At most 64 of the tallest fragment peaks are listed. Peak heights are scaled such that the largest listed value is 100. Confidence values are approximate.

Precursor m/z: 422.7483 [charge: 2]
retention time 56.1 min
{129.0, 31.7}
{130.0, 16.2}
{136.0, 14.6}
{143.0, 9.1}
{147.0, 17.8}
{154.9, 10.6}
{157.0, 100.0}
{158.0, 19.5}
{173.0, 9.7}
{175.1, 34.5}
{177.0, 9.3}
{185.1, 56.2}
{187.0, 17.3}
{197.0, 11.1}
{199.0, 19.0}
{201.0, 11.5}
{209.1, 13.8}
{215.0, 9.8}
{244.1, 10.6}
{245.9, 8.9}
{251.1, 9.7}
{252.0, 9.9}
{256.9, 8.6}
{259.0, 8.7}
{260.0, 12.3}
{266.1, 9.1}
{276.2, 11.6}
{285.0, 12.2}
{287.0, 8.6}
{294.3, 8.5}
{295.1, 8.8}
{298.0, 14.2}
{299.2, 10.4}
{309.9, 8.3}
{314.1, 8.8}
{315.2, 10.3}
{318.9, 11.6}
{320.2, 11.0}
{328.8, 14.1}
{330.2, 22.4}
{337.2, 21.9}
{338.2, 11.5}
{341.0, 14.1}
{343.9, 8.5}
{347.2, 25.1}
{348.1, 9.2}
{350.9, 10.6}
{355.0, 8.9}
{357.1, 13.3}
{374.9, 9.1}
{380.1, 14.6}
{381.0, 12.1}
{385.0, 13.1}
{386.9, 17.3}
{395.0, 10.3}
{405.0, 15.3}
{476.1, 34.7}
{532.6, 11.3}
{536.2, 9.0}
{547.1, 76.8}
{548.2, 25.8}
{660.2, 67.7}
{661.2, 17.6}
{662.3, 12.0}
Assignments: 175.1 y1 +R; 276.2 y2 +T; 347.2 y3 +A; 476.1 y4 +E; 547.1 y5 +A; 660.2 y6 +L; 185.1 b2 +AL; 298.0 b3 +L; 259.0 y2-NH3; 157.0 a2; 548.2 y5 M+1; 661.2 y6 M+1
First choice: ALLAEATR (almost certain, 99%)
Elemental formula: C36H65N11O12
Calculated monoisotopic mass: 843.4814 Da
Precursor mass error: +0.7 ppm
Bonds covered: 6 of 7
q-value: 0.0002
From protein: KN motif and ankyrin repeat domain-containing protein 4 (KANK4, Q5T7N3)
Species: Homo sapiens
Measured neutral mass: 843.482 Da
Residues the ladder does not order: A1-L2

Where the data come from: Organism(s): Homo sapiens. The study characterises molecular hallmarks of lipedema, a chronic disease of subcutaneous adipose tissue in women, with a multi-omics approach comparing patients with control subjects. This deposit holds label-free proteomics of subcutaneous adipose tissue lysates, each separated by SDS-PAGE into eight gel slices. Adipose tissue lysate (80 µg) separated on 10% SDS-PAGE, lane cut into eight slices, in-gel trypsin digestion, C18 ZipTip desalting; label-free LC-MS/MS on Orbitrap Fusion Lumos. Proteins were subjected to digestion with trypsin. Data acquired on Orbitrap Fusion Lumos. Fragment m/z values are accurate only to about 0.5.